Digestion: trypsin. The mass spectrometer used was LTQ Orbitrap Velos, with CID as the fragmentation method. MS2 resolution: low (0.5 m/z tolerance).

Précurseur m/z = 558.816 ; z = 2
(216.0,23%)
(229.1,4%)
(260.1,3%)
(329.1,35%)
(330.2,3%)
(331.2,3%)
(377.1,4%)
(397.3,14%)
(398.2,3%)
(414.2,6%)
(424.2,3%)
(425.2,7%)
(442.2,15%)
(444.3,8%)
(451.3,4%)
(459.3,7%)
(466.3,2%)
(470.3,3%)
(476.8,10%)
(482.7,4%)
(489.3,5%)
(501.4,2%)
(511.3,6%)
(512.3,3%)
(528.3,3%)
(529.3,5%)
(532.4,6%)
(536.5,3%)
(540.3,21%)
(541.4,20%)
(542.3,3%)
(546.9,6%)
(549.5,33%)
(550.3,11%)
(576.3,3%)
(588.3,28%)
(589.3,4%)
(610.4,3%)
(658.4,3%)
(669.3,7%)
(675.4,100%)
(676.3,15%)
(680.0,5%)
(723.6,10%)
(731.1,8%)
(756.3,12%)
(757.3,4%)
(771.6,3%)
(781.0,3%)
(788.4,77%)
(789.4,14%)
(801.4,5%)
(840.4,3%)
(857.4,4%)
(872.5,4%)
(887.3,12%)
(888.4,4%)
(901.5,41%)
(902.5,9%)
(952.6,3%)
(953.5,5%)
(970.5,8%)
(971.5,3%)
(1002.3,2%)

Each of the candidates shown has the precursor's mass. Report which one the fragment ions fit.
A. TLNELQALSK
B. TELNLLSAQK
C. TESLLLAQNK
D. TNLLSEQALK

Candidate D. Per candidate, the matched b and y ions number 6 for A, 3 for B, 1 for C and 15 for D.

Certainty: 0.99
Fragment ions:
- y2 +LK, 260.1
- y3 +A, 331.2
- y4 +Q, 459.3
- y5 +E, 588.3
- y6 +S, 675.4
- y7 +L, 788.4
- y8 +L, 901.5
- y8(2+), 451.3
- b2 +TN, 216.0
- b3 +L, 329.1
- b4 +L, 442.2
- b5 +S, 529.3
- b8 +EQA, 857.4
- b9 +L, 970.5
- b4-H2O, 424.2
- b4-NH3, 425.2
- b5-H2O, 511.3
- b8-NH3, 840.4
- b9-NH3, 953.5
- a4, 414.2
- p-H2O(2+), 549.5
- y5 13C, 589.3
- y6 13C, 676.3
- y7 13C, 789.4
- y8 13C, 902.5
- b9 13C, 971.5